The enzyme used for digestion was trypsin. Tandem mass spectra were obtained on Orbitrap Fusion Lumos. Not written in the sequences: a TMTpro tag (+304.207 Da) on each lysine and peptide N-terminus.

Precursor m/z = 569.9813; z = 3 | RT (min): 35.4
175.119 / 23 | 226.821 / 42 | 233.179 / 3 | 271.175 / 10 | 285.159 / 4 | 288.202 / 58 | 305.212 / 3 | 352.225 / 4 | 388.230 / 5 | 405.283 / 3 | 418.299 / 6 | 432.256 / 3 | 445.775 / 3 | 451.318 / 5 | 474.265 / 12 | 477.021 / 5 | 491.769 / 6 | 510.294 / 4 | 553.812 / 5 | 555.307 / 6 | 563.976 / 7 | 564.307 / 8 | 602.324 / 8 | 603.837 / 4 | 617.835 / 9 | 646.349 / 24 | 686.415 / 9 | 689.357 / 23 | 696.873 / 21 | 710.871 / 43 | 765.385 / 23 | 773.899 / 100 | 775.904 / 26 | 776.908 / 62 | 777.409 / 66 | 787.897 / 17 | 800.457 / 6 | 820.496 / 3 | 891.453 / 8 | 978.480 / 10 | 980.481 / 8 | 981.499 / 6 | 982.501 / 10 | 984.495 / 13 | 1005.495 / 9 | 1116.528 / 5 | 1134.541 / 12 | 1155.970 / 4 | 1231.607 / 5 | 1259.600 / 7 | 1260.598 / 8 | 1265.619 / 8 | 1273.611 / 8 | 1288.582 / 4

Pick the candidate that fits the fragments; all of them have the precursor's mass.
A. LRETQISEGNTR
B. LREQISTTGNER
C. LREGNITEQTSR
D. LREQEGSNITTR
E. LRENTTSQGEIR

E; LRENTTSQGEIR.

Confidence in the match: 99%
Fragment matches:
175.12,y1
271.18,y2-NH3
288.20,y2
305.21,tag ion
352.23,b3^2
418.30,b1
474.27,y4
510.29,b6^2
553.81,b7^2
563.98,precursor-H2O^3
564.31,precursor-NH3^3
602.32,y5
617.84,b8^2
646.35,b9^2
686.42,b3-NH3
689.36,y6
710.87,b10^2
800.46,b4-NH3
891.45,y8
1005.50,y9
1116.53,y10-H2O
1134.54,y10
1273.61,y11-NH3